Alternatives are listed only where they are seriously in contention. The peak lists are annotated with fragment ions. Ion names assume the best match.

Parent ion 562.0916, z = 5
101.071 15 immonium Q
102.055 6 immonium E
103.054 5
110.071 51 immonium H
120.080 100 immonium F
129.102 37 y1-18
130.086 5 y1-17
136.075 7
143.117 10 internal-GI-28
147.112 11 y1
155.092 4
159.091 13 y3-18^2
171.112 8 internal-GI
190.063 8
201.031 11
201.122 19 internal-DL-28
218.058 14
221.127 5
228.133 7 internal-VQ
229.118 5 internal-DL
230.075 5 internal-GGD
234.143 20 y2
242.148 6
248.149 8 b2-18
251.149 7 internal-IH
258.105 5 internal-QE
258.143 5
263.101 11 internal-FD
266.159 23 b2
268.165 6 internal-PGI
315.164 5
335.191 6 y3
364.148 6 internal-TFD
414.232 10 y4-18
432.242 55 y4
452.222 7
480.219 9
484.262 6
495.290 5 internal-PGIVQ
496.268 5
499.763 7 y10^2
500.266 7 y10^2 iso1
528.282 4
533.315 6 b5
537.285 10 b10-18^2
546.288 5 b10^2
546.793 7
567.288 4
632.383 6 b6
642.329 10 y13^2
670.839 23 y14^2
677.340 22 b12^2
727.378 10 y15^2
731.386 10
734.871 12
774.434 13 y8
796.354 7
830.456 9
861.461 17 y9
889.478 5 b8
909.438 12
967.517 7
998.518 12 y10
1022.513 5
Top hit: HKPGIVQETTFDLGGDIHSGTALPTSK (99%)
Formula: C123H196N34O41 | Calculated monoisotopic mass: 2805.4297 Da | Explained intensity: 78% | Bond coverage: 15 of 26 | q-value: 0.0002 | Taxon: Homo sapiens | Neutral mass: 2805.422 Da | Residues the ladder does not order: H1-K2, P3-I5, Q7-E8, F11-D12, G15-I17, G20-L23

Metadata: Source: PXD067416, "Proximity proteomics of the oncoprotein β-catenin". organism=Homo sapiens. Peptides were produced with trypsin as the protease. Measured on LTQ Orbitrap Velos (HCD).